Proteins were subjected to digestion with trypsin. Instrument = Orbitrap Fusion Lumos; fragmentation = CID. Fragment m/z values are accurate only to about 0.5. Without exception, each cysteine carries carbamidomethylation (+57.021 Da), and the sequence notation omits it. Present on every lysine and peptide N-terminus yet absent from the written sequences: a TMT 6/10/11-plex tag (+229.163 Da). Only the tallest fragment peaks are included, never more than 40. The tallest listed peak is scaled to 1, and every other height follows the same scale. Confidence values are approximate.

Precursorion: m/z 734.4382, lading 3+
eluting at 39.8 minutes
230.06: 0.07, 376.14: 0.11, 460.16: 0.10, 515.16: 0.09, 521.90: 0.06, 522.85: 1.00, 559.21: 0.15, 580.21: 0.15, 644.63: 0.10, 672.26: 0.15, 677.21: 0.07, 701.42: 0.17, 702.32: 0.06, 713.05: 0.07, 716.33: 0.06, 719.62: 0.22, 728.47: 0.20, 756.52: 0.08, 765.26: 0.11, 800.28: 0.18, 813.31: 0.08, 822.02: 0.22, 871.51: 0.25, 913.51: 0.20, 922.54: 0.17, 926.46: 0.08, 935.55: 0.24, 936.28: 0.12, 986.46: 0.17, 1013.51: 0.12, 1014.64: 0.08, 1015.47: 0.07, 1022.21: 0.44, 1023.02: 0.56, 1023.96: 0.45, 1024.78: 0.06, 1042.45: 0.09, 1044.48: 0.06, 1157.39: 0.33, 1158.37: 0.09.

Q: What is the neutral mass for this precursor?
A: Result 2200.293 Da; calc: (m/z − 1.00728) × 3.

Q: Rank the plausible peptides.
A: TEVIQLEDTLAQVRK
How sure: very high

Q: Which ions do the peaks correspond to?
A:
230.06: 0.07 [?], 376.14: 0.11 [y1], 460.16: 0.10 [b2], 515.16: 0.09 [y2-NH3], 521.90: 0.06 [b7^2], 522.85: 1.00 [y7^2], 559.21: 0.15 [b3], 580.21: 0.15 [y8^2], 644.63: 0.10 [y9^2], 672.26: 0.15 [b4], 677.21: 0.07 [b10-H2O^2], 701.42: 0.17 [y10^2], 702.32: 0.06 [?], 713.05: 0.07 [b11-H2O^2], 716.33: 0.06 [?], 719.62: 0.22 [?], 728.47: 0.20 [precursor-H2O^3], 756.52: 0.08 [y11-H2O^2], 765.26: 0.11 [y11^2], 800.28: 0.18 [b5], 813.31: 0.08 [?], 822.02: 0.22 [y12^2], 871.51: 0.25 [y13^2], 913.51: 0.20 [b6 or b14^2], 922.54: 0.17 [?], 926.46: 0.08 [y6-NH3], 935.55: 0.24 [?], 936.28: 0.12 [y14^2], 986.46: 0.17 [?], 1013.51: 0.12 [?], 1014.64: 0.08 [?], 1015.47: 0.07 [?], 1022.21: 0.44 [?], 1023.02: 0.56 [?], 1023.96: 0.45 [?], 1024.78: 0.06 [?], 1042.45: 0.09 [b7], 1044.48: 0.06 [y7], 1157.39: 0.33 [b8], 1158.37: 0.09 [b8 M+1].